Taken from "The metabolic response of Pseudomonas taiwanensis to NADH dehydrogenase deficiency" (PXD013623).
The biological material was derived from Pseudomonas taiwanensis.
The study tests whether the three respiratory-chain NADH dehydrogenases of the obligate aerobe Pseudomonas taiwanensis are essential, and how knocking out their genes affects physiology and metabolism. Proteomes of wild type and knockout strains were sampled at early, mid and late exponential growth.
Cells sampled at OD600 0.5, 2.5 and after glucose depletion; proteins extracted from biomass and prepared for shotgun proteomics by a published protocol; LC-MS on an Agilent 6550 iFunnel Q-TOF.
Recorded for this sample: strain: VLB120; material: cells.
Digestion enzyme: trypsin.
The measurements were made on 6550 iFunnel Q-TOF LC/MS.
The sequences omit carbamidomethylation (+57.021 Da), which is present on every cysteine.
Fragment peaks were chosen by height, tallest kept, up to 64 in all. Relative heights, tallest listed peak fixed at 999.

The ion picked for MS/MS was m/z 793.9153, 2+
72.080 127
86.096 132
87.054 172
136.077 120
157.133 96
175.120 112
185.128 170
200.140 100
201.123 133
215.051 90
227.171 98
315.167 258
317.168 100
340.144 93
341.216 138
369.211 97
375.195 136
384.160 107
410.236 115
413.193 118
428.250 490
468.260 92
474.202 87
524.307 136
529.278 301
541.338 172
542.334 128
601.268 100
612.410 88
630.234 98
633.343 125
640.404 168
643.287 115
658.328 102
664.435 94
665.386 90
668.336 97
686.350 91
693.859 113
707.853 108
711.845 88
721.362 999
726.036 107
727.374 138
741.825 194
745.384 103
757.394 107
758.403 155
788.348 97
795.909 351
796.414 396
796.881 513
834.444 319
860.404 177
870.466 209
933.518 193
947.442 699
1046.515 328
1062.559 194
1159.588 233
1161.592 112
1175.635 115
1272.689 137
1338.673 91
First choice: SINLLVSDQELAER
Probability correct: 0.99
Formula: C67H115N19O25
Monoisotopic mass: 1585.8312 Da
Intensity explained: 36%
Protein: Dihydroxy-acid dehydratase (ilvD, A0ABR6VFZ3)
Protein positions: 553-566
Order not shown by the fragments: S1-I2, Q9-L11, A12-E13
Fragment annotation: Imm-V at 72.08, Imm-L/I at 86.10, y1 at 175.12, b2 at 201.12, b3 at 315.17, int INL at 341.22, y3 at 375.20, b4-H2O at 410.24, b4 at 428.25, b5-NH3 at 524.31, b5 at 541.34, a6 at 612.41, b6 at 640.40, y12(2+) at 693.86, y6-H2O at 727.37, y6 at 745.38, y7 at 860.40, y8 at 947.44, y9 at 1046.52, y10 at 1159.59, y11 at 1272.69